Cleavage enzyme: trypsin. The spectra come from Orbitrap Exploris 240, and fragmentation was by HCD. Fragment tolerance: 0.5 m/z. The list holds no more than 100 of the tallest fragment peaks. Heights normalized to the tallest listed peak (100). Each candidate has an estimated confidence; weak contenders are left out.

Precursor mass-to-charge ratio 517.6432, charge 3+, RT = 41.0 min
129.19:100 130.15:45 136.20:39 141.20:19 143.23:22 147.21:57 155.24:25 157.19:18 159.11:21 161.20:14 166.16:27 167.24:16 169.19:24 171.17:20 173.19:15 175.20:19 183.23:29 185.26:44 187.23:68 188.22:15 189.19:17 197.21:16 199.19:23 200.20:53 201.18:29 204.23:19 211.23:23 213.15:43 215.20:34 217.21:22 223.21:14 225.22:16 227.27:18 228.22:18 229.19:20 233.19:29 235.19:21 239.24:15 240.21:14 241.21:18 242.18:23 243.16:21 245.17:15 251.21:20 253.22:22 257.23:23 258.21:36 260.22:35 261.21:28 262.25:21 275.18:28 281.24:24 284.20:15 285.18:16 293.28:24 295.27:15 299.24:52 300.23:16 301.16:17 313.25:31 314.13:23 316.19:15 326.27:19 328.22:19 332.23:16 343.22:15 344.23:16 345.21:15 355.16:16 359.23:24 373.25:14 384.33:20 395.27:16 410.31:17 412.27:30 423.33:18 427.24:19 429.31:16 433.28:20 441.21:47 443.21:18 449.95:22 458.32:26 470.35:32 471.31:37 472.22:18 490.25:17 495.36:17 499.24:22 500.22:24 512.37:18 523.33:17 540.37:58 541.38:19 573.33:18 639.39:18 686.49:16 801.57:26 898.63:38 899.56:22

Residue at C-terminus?
K (lysine).

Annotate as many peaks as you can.
y1 at 147.21, y2 at 260.22, y3 at 359.23, y4 at 458.32, y5 at 573.33, y6 at 686.49, y7 at 801.57, y8 at 898.63, y8(2+) at 449.95, b5 at 540.37, b8(2+) at 433.28, y1-H2O at 129.19, b2 or y2-H2O at 242.18, b5 M+1 at 541.38, y8 M+1 at 899.56

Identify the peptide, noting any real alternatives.
#1 IKPSNLPDLDVVLK: 0.99

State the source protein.
Eukaryotic translation initiation factor 4 gamma isoform X1 (Eif4g, A0A7M7L987), residues 1033 to 1046.

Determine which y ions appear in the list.
y1, y2, y3, y4, y5, y6, y7 and y8.

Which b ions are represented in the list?
b5 and b8.